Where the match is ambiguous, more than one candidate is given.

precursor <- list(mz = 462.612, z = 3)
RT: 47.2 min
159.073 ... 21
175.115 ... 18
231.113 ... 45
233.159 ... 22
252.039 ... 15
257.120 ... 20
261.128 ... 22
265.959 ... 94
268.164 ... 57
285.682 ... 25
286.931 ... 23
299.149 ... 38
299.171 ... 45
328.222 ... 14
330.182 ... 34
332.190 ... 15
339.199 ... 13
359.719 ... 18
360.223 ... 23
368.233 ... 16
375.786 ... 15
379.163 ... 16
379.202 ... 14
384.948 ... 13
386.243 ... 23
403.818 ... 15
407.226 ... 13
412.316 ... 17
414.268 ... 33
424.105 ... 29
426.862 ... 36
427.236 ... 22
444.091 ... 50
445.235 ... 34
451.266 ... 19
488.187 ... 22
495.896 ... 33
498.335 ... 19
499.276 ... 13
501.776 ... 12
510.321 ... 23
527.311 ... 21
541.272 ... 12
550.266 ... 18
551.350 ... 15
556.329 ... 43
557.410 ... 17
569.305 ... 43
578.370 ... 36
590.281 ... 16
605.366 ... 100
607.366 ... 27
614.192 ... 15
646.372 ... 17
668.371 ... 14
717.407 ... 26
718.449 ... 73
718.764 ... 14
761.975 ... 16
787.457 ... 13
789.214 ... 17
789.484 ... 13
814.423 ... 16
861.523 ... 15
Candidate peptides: {"MVVPVAALFTPLK": "99%"}
Mods: none; Monoisotopic mass: 1384.8152 Da; Bond coverage: 6 of 12; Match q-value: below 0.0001; From protein: Protein transport protein Sec23A (SEC23A, Q15436); Species: Homo sapiens; Observed mass: 1384.814 Da
Labelled peaks:
159.073 ... 21 "?"
175.115 ... 18 "?"
231.113 ... 45 "b2"
233.159 ... 22 "?"
252.039 ... 15 "?"
257.120 ... 20 "?"
261.128 ... 22 "?"
265.959 ... 94 "?"
268.164 ... 57 "int(PVA)"
285.682 ... 25 "?"
286.931 ... 23 "?"
299.149 ... 38 "?"
299.171 ... 45 "?"
328.222 ... 14 "?"
330.182 ... 34 "b3"
332.190 ... 15 "?"
339.199 ... 13 "int(PVAA)"
359.719 ... 18 "?"
360.223 ... 23 "?"
368.233 ... 16 "?"
375.786 ... 15 "?"
379.163 ... 16 "?"
379.202 ... 14 "?"
384.948 ... 13 "?"
386.243 ... 23 "y7-H2O²⁺"
403.818 ... 15 "?"
407.226 ... 13 "?"
412.316 ... 17 "?"
414.268 ... 33 "?"
424.105 ... 29 "?"
426.862 ... 36 "?"
427.236 ... 22 "b4"
444.091 ... 50 "?"
445.235 ... 34 "?"
451.266 ... 19 "?"
488.187 ... 22 "?"
495.896 ... 33 "?"
498.335 ... 19 "?"
499.276 ... 13 "?"
501.776 ... 12 "?"
510.321 ... 23 "?"
527.311 ... 21 "?"
541.272 ... 12 "?"
550.266 ... 18 "?"
551.350 ... 15 "?"
556.329 ... 43 "?"
557.410 ... 17 "?"
569.305 ... 43 "?"
578.370 ... 36 "y11²⁺"
590.281 ... 16 "?"
605.366 ... 100 "y5"
607.366 ... 27 "?"
614.192 ... 15 "?"
646.372 ... 17 "?"
668.371 ... 14 "b7"
717.407 ... 26 "?"
718.449 ... 73 "y6"
718.764 ... 14 "?"
761.975 ... 16 "?"
787.457 ... 13 "?"
789.214 ... 17 "?"
789.484 ... 13 "y7"
814.423 ... 16 "?"
861.523 ... 15 "?"

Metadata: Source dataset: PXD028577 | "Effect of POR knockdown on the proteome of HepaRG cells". Sample: Homo sapiens. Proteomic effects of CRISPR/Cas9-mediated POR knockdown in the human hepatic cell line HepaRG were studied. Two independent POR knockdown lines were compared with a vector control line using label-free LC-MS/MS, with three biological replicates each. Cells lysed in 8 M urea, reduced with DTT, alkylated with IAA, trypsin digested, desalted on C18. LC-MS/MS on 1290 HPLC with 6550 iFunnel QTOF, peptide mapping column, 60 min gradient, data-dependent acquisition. Experimental condition: strain: HepaRG; material: differentiated HepaRG cells. Peptides were produced with trypsin as the protease. MS used: 6550 iFunnel Q-TOF LC/MS.